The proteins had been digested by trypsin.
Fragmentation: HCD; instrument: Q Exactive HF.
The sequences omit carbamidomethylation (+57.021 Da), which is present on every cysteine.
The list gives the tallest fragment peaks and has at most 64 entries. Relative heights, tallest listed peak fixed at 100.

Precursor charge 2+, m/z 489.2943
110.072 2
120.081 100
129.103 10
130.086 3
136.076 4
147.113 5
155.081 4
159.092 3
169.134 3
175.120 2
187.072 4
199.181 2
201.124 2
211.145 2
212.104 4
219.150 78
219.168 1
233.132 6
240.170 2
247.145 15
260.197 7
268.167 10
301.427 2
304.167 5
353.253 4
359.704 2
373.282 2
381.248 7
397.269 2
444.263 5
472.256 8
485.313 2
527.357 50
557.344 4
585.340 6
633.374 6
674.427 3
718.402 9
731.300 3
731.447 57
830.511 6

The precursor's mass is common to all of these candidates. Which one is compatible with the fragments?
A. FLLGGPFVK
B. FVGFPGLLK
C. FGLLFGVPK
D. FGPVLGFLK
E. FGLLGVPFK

The peptide is FVGFPGLLK (B).

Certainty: confident
Fragment annotation: 120.081 F immonium | 129.103 y1-H2O | 130.086 y1-NH3 | 147.113 y1 | 155.081 internal PG | 219.150 a2 | 247.145 b2 | 260.197 y2 | 268.167 internal PGL | 304.167 b3 | 373.282 y3 | 527.357 y5 | 674.427 y6 | 718.402 b7 | 731.447 y7 | 830.511 y8